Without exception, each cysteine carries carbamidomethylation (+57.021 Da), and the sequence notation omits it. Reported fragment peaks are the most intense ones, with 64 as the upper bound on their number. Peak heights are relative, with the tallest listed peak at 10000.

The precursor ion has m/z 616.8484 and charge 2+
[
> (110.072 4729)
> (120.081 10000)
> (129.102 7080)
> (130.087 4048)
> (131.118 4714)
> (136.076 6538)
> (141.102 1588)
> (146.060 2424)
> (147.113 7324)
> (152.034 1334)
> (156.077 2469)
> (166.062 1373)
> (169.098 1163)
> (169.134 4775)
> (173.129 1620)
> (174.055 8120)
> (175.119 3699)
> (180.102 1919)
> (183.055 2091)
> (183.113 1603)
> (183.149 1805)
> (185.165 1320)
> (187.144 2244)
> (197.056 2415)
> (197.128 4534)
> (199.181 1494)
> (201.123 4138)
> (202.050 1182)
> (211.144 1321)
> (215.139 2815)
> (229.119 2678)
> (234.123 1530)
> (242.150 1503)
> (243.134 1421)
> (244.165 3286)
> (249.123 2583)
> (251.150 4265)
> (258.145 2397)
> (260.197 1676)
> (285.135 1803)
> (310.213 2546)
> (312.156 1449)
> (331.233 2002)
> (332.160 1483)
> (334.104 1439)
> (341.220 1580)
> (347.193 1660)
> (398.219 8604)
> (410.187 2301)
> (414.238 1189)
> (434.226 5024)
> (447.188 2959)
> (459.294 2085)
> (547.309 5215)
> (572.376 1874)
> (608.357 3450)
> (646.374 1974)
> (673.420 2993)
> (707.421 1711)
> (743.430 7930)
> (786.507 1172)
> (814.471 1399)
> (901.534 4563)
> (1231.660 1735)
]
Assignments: 147.11 = y1 | 260.20 = y2 | 331.23 = y3 | 459.29 = y4 | 572.38 = y5 | 673.42 = y6 | 786.51 = y7 | 901.53 = y8 | 332.16 = b2 | 447.19 = b3 | 129.10 = y1-H2O | 130.09 = y1-NH3
Candidate sequences:
- LW(+31.99)DLTIQALK (confidence 90%)
Modifications: dioxidation on W2
Elemental formula: C57H93N13O17
Explained intensity: 20%
Bonds covered: 8 of 9

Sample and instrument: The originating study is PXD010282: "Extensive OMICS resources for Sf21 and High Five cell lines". Species listed for the study: Spodoptera frugiperda and Trichoplusia ni. The sample was digested using trypsin. Where isotope peaks gave a fragment's charge, it was converted to its singly charged m/z.